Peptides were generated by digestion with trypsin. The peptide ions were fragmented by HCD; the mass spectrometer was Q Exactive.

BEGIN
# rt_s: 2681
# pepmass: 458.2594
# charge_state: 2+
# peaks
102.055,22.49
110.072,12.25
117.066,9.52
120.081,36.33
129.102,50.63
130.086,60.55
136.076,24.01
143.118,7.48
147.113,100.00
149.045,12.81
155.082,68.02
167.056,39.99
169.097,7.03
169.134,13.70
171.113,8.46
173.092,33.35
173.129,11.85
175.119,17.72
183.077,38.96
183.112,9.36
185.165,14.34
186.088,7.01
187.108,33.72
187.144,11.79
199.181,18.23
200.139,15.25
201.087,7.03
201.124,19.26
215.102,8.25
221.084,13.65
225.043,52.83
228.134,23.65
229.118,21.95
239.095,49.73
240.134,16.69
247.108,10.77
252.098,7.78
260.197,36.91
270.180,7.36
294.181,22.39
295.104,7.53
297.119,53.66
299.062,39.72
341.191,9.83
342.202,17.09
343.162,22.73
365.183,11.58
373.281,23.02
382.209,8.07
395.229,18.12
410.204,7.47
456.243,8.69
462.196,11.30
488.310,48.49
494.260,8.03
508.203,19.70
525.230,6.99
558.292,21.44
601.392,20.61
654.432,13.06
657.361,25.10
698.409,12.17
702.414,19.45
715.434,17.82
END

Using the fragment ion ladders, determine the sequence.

The neutral mass calculated from the precursor m/z 458.2594 and charge 2+ is 914.504 Da.

Stepping through the y ions from the C-terminus, beginning from water plus a proton (19.018):
y1 147.113: +128.095 = K
y2 260.197: +113.084 = L/I
y3 373.281: +113.084 = L/I
y4 488.310: +115.029 = D
y5 601.392: +113.082 = L/I
y6 715.434: +114.042 = N
Remaining mass between the last y ion and MH+: 200.08 = a mass that would fit A + E, or C + P

Result: [200.08]NLDLLK, incomplete where a mass is shown. Read L as L or I.

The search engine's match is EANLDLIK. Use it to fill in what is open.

200.08: EA, 200.080 by calculation
Total: 914.507 Da calculated, 914.504 Da from the precursor.

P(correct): 0.99
Ion assignments: 102.055 a(1) | 129.102 y(1)-H2O | 130.086 y(1)-NH3 | 147.113 y(1) | 173.092 a(2) | 183.077 b(2)-H2O | 201.087 b(2) | 260.197 y(2) | 297.119 b(3)-H2O | 342.202 LDL internal | 343.162 NLD internal | 373.281 y(3) | 410.204 b(4)-H2O | 456.243 NLDL internal | 488.310 y(4) | 525.230 b(5)-H2O | 601.392 y(5) | 698.409 y(6)-NH3 | 715.434 y(6)